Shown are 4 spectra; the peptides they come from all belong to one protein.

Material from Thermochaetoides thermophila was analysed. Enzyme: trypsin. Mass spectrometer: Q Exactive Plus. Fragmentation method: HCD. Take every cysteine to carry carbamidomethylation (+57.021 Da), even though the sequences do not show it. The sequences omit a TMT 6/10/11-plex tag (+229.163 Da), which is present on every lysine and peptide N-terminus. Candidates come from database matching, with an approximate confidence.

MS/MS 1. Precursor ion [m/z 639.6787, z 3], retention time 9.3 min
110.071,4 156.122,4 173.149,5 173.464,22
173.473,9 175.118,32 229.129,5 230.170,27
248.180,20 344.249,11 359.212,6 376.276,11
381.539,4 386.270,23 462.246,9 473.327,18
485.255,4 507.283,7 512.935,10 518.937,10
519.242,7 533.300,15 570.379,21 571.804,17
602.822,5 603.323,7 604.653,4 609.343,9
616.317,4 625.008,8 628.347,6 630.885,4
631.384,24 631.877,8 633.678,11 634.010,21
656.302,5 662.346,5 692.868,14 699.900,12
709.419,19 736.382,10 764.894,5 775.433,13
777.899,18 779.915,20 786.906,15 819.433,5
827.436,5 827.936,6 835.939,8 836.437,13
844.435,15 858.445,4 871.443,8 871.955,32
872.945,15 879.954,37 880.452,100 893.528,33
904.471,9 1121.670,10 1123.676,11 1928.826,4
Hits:
1. ECHKELESTVAR: very strong
Fragment annotation:
110.071 immonium H
175.118 y1
229.129 y2-17
230.170 whole tag
359.212 b1
507.283 b4^2+
519.242 b2
533.300 y5
571.804 b5^2+
628.347 b6^2+
633.678 prec-18^3+
634.010 prec-17^3+
656.302 b3
662.346 y6
692.868 b7^2+
699.900 y10^2+
736.382 b8^2+
775.433 y7
777.899 b9-18^2+
779.915 y11^2+
786.906 b9^2+
827.436 b10-18^2+
827.936 b10-18^2+ M+1
836.437 b10^2+
871.955 b11^2+
904.471 y8

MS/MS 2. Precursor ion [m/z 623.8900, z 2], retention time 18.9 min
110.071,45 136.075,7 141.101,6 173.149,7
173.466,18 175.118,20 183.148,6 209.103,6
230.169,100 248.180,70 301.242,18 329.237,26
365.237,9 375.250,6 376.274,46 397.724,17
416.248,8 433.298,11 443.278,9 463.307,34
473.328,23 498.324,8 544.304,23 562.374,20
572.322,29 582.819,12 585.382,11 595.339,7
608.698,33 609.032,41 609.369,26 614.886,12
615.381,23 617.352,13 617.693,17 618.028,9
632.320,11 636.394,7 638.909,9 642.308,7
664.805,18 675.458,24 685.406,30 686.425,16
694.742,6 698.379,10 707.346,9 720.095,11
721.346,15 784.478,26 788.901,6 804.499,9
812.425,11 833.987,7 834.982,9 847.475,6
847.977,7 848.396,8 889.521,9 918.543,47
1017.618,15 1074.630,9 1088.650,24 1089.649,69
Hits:
1. VNELVSK: very strong
Fragment annotation:
230.169 whole tag
301.242 a1
329.237 b1
376.274 y1
443.278 b2
463.307 y2
562.374 y3
572.322 b3
614.886 prec-18^2+
615.381 prec-17^2+
675.458 y4
685.406 b4
784.478 b5
804.499 y5
918.543 y6

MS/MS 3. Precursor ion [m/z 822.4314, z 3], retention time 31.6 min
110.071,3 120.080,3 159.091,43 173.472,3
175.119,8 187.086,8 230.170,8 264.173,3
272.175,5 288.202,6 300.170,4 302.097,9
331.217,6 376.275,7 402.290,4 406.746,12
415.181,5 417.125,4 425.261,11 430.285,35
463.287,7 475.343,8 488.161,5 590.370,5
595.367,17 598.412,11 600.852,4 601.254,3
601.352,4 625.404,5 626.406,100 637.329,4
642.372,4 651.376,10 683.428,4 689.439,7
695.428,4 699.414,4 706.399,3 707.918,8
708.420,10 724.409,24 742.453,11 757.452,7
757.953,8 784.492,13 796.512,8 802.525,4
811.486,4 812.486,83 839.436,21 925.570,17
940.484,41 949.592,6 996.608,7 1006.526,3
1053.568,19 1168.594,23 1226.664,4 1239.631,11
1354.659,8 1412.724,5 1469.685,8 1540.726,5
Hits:
1. TVPVWLADDADLTDEGIHLR: very strong
Fragment annotation:
110.071 immonium H
159.091 immonium W
175.119 y1
230.170 whole tag
272.175 WL-28 internal
288.202 y2
300.170 WL internal
302.097 ADD internal
331.217 b1
402.290 a2
415.181 LADD internal
417.125 DDAD internal
425.261 y3
430.285 b2
595.367 y5
598.412 a4
626.406 b4
706.399 y6-18
724.409 y6
784.492 a5
812.486 b5
839.436 y7
925.570 b6
940.484 y8
996.608 b7
1053.568 y9
1168.594 y10
1226.664 b9
1239.631 y11
1354.659 y12
1412.724 b11
1469.685 y13
1540.726 y14

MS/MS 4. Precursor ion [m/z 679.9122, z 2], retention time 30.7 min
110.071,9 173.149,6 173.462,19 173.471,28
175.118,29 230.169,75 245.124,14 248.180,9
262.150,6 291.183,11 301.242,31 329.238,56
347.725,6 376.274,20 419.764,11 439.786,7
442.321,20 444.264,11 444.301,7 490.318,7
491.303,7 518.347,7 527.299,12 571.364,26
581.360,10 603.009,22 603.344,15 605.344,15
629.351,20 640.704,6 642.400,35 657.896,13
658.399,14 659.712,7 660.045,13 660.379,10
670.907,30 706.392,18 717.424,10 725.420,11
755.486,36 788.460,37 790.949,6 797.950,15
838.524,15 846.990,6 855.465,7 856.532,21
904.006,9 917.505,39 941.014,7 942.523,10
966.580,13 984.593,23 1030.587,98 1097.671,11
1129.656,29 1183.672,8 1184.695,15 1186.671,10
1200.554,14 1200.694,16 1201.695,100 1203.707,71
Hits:
1. VIEALTQLSR: very strong
Fragment annotation:
175.118 y1
230.169 whole tag
245.124 y2-17
262.150 y2
301.242 a1
329.238 b1
442.321 b2
571.364 b3
642.400 b4
670.907 prec-18^2+
717.424 y6
755.486 b5
788.460 y7
838.524 b6-18
856.532 b6
917.505 y8
966.580 b7-18
984.593 b7
1030.587 y9
1097.671 b8
1184.695 b9

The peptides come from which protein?
Trehalose-6-phosphate synthase-like protein (CTHT_0049680, G0SBC0, Chaetomium thermophilum).

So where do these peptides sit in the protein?
TVPVWLADDADLTDEGIHLR (256-275), VNELVSK (523-529), VIEALTQLSR (716-725), ECHKELESTVAR (826-837).

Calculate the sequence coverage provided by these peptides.
5%, that is 49 of 971 residues.